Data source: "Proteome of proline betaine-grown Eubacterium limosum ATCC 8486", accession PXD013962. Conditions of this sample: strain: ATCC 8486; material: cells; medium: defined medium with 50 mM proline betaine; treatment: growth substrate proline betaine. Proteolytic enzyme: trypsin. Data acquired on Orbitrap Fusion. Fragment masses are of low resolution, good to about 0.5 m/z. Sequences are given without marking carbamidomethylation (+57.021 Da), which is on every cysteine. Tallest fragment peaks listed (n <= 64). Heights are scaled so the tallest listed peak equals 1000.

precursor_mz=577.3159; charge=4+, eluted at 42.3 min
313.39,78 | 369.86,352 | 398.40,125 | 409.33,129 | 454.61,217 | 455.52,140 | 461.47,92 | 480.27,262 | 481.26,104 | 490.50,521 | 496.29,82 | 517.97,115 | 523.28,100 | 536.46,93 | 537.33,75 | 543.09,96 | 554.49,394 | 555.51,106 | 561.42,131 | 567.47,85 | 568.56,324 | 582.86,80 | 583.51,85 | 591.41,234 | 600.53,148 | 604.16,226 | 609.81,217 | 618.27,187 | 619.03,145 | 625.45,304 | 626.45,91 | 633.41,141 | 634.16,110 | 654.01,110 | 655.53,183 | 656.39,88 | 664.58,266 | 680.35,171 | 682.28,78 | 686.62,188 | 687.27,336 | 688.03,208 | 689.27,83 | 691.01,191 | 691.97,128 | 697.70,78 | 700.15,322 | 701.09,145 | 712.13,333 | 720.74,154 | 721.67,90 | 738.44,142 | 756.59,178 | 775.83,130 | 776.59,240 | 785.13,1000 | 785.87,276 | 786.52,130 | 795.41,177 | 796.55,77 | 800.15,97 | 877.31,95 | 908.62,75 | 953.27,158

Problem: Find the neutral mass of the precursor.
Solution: 2305.234 Da [(m/z − 1.00728) × 4].

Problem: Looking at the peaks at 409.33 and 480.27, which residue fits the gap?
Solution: For a gap of 70.94, the match is alanine (A), with residue mass 71.04.

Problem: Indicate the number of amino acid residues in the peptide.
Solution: 23 residues in total.

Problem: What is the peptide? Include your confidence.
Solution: IGIAAQALGLAQGAFDETVAYVK
Match confidence: 0.99

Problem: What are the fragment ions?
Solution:
- 409.33: y3
- 480.27: y4
- 680.35: y6
- 600.53: y11^2
- 664.58: y12^2
- 700.15: y13^2
- 756.59: y14^2
- 785.13: y15^2
- 625.45: b7
- 313.39: b7^2
- 738.44: b8
- 795.41: b9
- 908.62: b10
- 490.50: b11^2
- 554.49: b12^2
- 582.86: b13^2
- 618.27: b14^2
- 481.26: y4 M+1
- 626.45: b7 M+1
- 796.55: b9 M+1